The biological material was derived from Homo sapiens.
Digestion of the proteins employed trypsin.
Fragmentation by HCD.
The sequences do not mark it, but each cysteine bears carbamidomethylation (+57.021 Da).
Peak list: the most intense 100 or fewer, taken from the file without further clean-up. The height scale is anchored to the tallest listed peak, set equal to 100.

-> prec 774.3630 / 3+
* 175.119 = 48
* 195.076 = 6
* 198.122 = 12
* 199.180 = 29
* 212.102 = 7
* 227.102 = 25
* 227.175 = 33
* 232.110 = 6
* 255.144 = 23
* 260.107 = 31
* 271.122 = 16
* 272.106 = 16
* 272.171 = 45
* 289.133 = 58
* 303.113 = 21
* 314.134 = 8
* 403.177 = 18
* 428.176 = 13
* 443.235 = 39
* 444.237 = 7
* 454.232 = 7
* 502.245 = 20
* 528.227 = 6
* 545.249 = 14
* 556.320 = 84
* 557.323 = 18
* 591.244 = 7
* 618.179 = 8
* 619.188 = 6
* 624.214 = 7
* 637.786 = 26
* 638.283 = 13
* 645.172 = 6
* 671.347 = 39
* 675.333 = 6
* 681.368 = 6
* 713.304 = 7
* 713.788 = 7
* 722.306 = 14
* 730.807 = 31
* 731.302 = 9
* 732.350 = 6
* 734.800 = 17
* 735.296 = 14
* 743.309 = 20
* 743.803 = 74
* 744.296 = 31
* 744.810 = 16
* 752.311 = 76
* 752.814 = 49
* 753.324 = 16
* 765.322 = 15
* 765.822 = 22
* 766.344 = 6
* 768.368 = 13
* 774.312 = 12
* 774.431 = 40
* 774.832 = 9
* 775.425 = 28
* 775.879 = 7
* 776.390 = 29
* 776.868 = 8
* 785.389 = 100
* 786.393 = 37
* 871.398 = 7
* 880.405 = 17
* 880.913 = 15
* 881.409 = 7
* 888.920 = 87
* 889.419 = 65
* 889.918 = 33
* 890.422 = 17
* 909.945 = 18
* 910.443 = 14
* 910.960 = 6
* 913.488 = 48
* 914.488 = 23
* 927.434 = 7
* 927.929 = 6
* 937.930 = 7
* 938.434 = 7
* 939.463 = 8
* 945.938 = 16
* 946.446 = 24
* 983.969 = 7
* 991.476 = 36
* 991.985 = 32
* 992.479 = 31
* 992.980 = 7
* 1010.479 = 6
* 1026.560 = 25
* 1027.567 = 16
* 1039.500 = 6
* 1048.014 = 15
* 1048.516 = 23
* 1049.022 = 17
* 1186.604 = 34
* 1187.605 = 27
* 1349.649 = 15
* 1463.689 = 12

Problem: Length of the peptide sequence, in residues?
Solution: The peptide has 19 residues.

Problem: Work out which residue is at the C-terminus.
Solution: Arginine [R].

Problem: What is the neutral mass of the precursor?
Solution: Subtract 1.00728 from the m/z and multiply the result by 3: 2320.067 Da.

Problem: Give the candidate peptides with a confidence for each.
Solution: (carb)-VCKNPESNYCLKNDLGNPR
Confidence in the match: 99%

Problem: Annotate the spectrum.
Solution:
175.12,y1
212.10,int(NP)
227.10,int(PE)
255.14,y2-NH3
272.17,y2
289.13,int(CK)
303.11,b2
314.13,int(PES)
403.18,int(CKN)
428.18,int(NPES)
443.24,y4
444.24,y4 iso1
528.23,b4-NH3
545.25,b4
556.32,y5
557.32,y5 iso1
591.24,int(PESNY)
671.35,y6
675.33,y11++
732.35,y12++
768.37,precursor-H2O+++
785.39,y7
786.39,y7 iso1
880.41,y15-NH3++
880.91,y15-NH3++ iso1
881.41,y15-NH3++ iso2
888.92,y15++
889.42,y15++ iso1
889.92,y15++ iso2
890.42,y15++ iso3
913.49,y8
914.49,y8 iso1
945.94,y16++
946.45,y16++ iso1
1026.56,y9
1027.57,y9 iso1
1186.60,y10
1187.61,y10 iso1
1349.65,y11
1463.69,y12